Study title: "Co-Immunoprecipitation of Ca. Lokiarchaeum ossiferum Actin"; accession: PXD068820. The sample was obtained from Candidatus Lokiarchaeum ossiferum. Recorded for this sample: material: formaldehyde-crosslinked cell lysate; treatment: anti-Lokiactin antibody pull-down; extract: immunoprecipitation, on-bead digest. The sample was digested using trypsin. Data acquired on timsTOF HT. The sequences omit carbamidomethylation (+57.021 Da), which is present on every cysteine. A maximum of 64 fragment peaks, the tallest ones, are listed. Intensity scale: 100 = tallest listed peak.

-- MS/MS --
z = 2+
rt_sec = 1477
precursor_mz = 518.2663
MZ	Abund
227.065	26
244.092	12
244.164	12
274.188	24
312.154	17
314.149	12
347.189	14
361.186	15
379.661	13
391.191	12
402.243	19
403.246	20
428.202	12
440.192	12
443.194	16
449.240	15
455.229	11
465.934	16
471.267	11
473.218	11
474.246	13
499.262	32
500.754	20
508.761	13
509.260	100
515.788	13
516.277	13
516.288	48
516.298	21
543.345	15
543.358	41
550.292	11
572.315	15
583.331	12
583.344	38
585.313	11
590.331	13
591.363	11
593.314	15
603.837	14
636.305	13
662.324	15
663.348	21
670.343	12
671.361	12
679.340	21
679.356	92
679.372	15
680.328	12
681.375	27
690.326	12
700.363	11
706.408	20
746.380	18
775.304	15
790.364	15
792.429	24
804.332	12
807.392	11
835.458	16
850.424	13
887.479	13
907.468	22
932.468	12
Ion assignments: y2+ +VR 274.19, y3+ +Q 402.24, y4+ +N 516.29, y5+ +Y 679.36, y6+ +I 792.43, y7+ +D 907.47, b2+ +QD 244.09, y4-NH3+ 499.26, y5-NH3+ 662.32, b2-NH3+ 227.07, prec-H2O++ 509.26
Top hit: QDIYNQVR
Match probability: 99%
Mods: none
Theoretical neutral mass: 1034.5145 Da
Backbone bonds with an ion: 6 of 7
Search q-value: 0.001
Protein: 2-succinylbenzoate--CoA ligase (NEF87_004472, A0ABY6I0S6)
Location: 131-138
Protein's organism: Candidatus Lokiarchaeum
Order not fixed by the main ion series: V7-R8